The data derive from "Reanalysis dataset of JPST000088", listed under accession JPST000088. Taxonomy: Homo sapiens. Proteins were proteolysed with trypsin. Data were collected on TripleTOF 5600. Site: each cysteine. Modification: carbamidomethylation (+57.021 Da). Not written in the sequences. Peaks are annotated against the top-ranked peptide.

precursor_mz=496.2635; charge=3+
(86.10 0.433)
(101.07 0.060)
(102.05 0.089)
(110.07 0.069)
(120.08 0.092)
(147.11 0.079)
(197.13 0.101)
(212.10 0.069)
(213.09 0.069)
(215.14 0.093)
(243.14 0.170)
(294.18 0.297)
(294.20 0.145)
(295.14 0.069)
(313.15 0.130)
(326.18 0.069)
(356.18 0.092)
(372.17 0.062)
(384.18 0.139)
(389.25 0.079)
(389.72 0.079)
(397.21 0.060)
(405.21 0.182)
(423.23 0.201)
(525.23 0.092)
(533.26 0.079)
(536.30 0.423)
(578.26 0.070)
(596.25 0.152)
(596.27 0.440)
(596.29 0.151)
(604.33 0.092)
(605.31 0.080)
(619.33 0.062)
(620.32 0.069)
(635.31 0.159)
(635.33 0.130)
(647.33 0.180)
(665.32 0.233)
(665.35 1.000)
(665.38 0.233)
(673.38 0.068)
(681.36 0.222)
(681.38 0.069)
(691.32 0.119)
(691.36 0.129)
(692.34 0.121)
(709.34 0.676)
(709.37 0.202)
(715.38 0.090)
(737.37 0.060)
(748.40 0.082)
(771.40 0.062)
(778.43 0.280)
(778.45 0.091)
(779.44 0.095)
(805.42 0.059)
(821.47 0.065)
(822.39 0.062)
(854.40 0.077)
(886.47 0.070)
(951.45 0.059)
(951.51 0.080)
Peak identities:
- Imm-L/I, 86.10
- Imm-E, 102.05
- Imm-F, 120.08
- y1, 147.11
- internal PN, 212.10
- internal PD, 213.09
- y2, 294.18
- b4, 384.18
- y6 2+, 389.72
- y3-H2O, 405.21
- y3, 423.23
- internal PNTPD, 525.23
- y4, 536.30
- b6-H2O, 578.26
- b6, 596.27
- y5-H2O, 647.33
- y5, 665.35
- a7, 681.36
- internal PDILEI, 681.38
- b7-NH3, 692.34
- b7, 709.34
- y6, 778.43
- b8-NH3, 805.42
Leading candidate: APNTPDILEIEFK
Certainty: 0.99
Formula: C68H107N15O22
Matched intensity: 57%
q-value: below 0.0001
From protein: Argininosuccinate synthase (ASS1, P00966)
Location: 216-228
Species: Homo sapiens
Neutral mass: 1485.769 Da